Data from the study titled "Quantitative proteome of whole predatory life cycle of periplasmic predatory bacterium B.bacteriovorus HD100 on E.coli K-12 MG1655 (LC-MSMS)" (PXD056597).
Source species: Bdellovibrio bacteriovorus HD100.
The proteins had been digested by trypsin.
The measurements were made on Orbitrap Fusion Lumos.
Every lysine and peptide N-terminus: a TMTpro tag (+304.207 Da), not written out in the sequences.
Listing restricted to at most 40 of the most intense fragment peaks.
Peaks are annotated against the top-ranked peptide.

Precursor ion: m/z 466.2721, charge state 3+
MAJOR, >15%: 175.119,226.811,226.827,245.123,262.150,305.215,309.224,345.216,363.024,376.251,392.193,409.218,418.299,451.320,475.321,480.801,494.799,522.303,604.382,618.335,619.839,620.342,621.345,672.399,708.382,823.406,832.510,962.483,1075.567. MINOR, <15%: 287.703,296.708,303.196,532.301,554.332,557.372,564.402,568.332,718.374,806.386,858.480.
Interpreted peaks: 175.12: y1; 262.15: y2; 409.22: y3; 522.30: y4; 708.38: y5; 823.41: y6; 418.30: b1; 287.70: b2++; 345.22: b3++; 494.80: b5++; 568.33: b6++; 245.12: y2-NH3; 392.19: y3-NH3; 806.39: y6-NH3; 962.48: y7-NH3; 557.37: b2-NH3; 672.40: b3-NH3; 858.48: b4-NH3; 305.22: cleaved tag
Peptide: LRDWLFSR
Chance of being right: 99%
Calculated mass: 1395.7948 Da
Error: -0.2 ppm
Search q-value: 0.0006
Protein: Leucine--tRNA ligase (leuS, Q6MQU3)
Protein positions: 408-415
Species: Bdellovibrio bacteriovorus